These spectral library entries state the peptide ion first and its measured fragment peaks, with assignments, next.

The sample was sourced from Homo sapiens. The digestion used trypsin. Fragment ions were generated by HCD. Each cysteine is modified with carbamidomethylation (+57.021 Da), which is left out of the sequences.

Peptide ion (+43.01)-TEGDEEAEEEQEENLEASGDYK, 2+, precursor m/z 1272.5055
1969.792/115
1845.800/48
1840.773/593 [y16]
1817.716/170
1808.693/123
1807.722/70
1775.661/191 [b15]
1769.741/475 [y15]
1758.627/38
1751.708/99
1734.684/39
1732.645/54
1640.692/644 [y14]
1623.666/50 [y14-17]
1621.778/39
1511.649/512 [y13]
1493.632/110 [y13-18]
1477.612/51
1419.486/153
1382.607/488 [y12]
1365.572/105 [y12-17]
1305.714/125
1263.500/41 [parent-18^2]
1254.551/534 [y11]
1200.976/60
1192.472/52
1146.396/41
1125.506/492 [y10]
1119.397/38
1072.432/39
1034.349/39
1033.361/51 [b9]
1018.348/114
1006.554/40
996.463/488 [y9]
990.353/53
928.340/105
923.332/127
904.315/98 [b8]
899.409/123
889.308/177
882.419/317 [y8]
872.362/51
871.297/54
861.309/100
843.300/61
775.274/420 [b7]
769.337/881 [y7]
760.265/300
757.256/42 [b7-18]
756.336/50 [y13^2]
742.253/117
732.268/128
714.257/46
704.237/421 [b6]
691.310/38
661.233/209
653.362/134
645.235/42
643.219/111
640.293/999 [y6]
634.271/197
631.219/263
613.210/152
587.231/44
575.195/348 [b5]
569.257/961 [y5]
560.184/379
542.172/109
532.189/214
524.163/39
502.177/58
482.225/461 [y4]
459.172/101 [int. EEAE]
446.151/237 [b4]
431.141/372 [int. EGDE]
428.141/50 [b4-18]
425.203/118 [y3]
413.130/163
410.239/45
403.146/242
385.136/47
374.119/110 [int. DEE]
366.139/38
331.126/120 [b3]
330.129/172 [int. EEA]
312.119/44 [int. EEA-18]
310.176/516 [y2]
302.098/254 [int. EGD]
289.165/53
259.092/207 [int. EE]
256.093/112 [b2-18]
245.077/39 [int. DE]
241.082/41 [int. EE-18]
204.087/170
168.066/48
163.060/57
147.113/219 [y1]
138.055/54
126.055/90
How sure: 99%

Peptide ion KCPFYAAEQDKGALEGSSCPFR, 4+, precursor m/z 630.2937
1180.545/101 [y11]
1052.481/54 [y9]
1000.543/186
939.397/166 [y8]
921.386/90 [y8-18]
898.414/78
885.525/55
838.386/88 [b7]
833.417/56
813.411/57
810.355/455 [y7]
801.453/74
792.340/62 [y7-18]
776.373/57
767.353/179 [b6]
756.477/101
753.333/201 [y6]
750.328/97 [b6-17]
746.366/160
733.838/84 [b13^2]
700.324/55
696.315/160 [b5]
679.291/133 [b5-17]
666.301/380 [y5]
661.297/49 [b11-17^2]
657.406/201
596.305/52
590.256/56
586.372/97
579.271/352 [y4]
568.222/53 [int. CPFY]
562.244/55 [y4-17]
556.346/119
550.266/68 [int. PFYAA]
533.253/147 [b4]
516.226/89 [b4-17]
485.311/235
483.216/48
479.228/109 [int. PFYA]
419.240/999 [y3]
408.192/179 [int. PFY]
405.159/144 [int. CPF]
402.213/175 [y3-17]
322.187/93 [y2]
305.160/55 [y2-17]
296.197/48
289.132/190 [b2]
283.144/179
282.181/52
275.171/110
273.119/64
272.104/103 [b2-17]
271.122/113 [b2-18]
262.156/50
261.126/80
248.070/68 [int. SC]
245.128/214 [int. PF]
244.091/64 [int. QD]
243.134/49 [int. LE]
240.134/62
240.098/53
227.175/99
227.102/58
226.118/64
217.134/200 [int. PF-28]
215.139/89 [int. LE-28]
211.144/52
210.123/83 [y3^2]
204.134/71
202.082/72
201.124/54
201.087/86 [int. AE]
199.180/289
197.128/84
187.144/49
187.108/77
186.087/64
185.165/67
185.129/81 [int. AL]
183.149/52
183.113/49
180.101/177
175.119/396 [y1]
173.128/65
169.061/53
158.092/57 [y1-17]
157.134/178 [int. AL-28]
147.113/127
143.082/59 [int. AA]
136.076/863 [Imm-Y]
133.043/297 [Imm-C(cam)]
130.087/79
129.102/997
129.066/100 [int. GA]
120.081/273 [Imm-F]
115.087/82 [int. AA-28]
110.072/138
105.066/90
102.055/317 [Imm-E]
101.071/110 [Imm-Q]
How sure: 99%